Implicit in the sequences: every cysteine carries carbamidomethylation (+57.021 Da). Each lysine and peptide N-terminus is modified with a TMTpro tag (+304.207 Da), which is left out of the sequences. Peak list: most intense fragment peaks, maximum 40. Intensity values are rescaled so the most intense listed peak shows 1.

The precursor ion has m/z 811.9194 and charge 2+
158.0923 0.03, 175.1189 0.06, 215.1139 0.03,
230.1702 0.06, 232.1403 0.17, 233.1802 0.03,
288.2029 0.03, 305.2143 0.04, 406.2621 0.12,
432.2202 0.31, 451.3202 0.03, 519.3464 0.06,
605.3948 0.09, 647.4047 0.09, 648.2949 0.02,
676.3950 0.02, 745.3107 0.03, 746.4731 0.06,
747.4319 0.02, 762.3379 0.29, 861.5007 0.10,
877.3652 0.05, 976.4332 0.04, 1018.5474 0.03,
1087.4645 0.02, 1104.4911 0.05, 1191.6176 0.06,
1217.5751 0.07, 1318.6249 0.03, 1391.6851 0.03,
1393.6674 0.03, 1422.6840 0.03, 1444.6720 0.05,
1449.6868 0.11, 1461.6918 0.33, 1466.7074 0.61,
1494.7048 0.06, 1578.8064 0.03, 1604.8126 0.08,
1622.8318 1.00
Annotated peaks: 158.0923 (y1-NH3), 175.1189 (y1), 215.1139 (y2-NH3), 232.1403 (y2), 305.2143 (intact tag), 406.2621 (b1), 432.2202 (y4), 519.3464 (b2), 647.4047 (b3), 648.2949 (y6), 745.3107 (y7-NH3), 746.4731 (b4), 762.3379 (y7), 861.5007 (b5), 877.3652 (y8), 976.4332 (y9), 1087.4645 (y10-NH3), 1104.4911 (y10), 1191.6176 (b8), 1217.5751 (y11), 1391.6851 (b10), 1622.8318 (precursor)
Potential peptides:
1. TIQVDNTDAEGR (0.99)
Mods: only the fixed ones
Monoisotopic mass: 1621.8232 Da
Intensity explained: 62%
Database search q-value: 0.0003
Protein's organism: Python bivittatus
Observed mass: 1621.824 Da
Order not fixed by the main ion series: T7-D8, A9-E10

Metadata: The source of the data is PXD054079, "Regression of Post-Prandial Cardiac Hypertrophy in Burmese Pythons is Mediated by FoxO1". Sample origin: Python bivittatus. Experimental condition: material: heart ventricle tissue; mixed: pooled feeding timepoints (TMT multiplex). The protease used was trypsin. Measured on Q Exactive HF-X. Note that fragments of known charge are reported as if singly charged.